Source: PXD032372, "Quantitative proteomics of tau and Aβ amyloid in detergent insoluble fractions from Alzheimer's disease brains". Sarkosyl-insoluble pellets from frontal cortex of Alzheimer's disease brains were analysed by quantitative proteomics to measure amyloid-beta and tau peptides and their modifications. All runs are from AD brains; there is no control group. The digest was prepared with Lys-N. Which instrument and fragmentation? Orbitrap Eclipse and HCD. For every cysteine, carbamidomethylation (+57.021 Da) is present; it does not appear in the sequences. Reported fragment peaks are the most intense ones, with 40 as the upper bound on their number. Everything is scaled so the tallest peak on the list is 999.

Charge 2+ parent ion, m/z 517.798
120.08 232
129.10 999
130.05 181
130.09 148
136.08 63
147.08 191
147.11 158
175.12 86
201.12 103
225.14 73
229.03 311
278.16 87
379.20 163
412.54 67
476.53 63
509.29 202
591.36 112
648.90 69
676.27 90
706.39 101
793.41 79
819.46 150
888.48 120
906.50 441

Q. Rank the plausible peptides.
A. KSLDLVTMK
Conf.: almost certain, 99%

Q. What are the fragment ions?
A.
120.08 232 unknown
129.10 999 y1-H2O
130.05 181 unknown
130.09 148 y1-NH3
136.08 63 unknown
147.08 191 unknown
147.11 158 y1
175.12 86 unknown
201.12 103 unknown
225.14 73 unknown
229.03 311 unknown
278.16 87 y2
379.20 163 y3
412.54 67 unknown
476.53 63 unknown
509.29 202 prec-NH3(2+)
591.36 112 y5
648.90 69 unknown
676.27 90 unknown
706.39 101 y6
793.41 79 unknown
819.46 150 y7
888.48 120 b8
906.50 441 y8

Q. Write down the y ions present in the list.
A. y1, y2, y3, y5, y6, y7 and y8.

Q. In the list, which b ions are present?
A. b8.

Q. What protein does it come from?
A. Septin-6 (SEPTIN6, Q14141), residues 163 to 171 (shared; other genes: 2).

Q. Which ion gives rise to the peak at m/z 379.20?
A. The identity of the m/z 379.20 peak is y3: the last 3 residues (TMK), charge 1+.